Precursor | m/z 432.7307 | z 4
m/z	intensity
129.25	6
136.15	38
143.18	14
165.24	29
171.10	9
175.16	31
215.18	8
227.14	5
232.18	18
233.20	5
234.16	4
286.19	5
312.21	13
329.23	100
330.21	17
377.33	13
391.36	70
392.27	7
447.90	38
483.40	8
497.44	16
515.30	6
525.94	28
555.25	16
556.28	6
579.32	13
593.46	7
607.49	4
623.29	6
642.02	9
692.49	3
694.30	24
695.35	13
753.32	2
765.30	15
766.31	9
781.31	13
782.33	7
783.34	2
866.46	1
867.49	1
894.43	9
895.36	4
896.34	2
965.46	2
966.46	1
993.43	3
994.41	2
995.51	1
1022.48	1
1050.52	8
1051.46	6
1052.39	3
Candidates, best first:
1) NFRHPEIVGYSVPGR, very strong
Modified residues: none; Theoretical neutral mass: 1726.8903 Da; Matched intensity: 69%; Bond coverage: 9 of 14; Protein's organism: Homo sapiens; Precursor neutral mass: 1726.894 Da
Peak assignments: {"y3": 329.23, "b6^2+": 391.36, "b7^2+": 447.90, "immonium Y": 136.15, "y1": 175.16, "y3^2+": 165.24, "b9^2+": 525.94, "y2": 232.18, "b4": 555.25, "b8^2+": 497.44, "b6": 781.31, "y3-NH3": 312.21, "b11-H2O^2+": 642.02, "b7": 894.43, "b9": 1050.52, "b6 isotope": 782.33, "b4 isotope": 556.28, "b9 isotope": 1051.46, "y5": 515.30, "b7 isotope": 895.36, "b10^2+": 607.49, "b8": 993.43, "b8 isotope": 994.41}

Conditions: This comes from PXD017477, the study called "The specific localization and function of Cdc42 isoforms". The specimen is from Homo sapiens. Recorded for this sample: strain: HEK; material: cell lysate; extract: GFP-Trap immunoprecipitation, on-bead trypsin/LysC digest; time: 2 days after transfection. Digestion protease: trypsin. MS2 spectra: HCD, acquired on Orbitrap Fusion. Fragment tolerance: 0.5 m/z.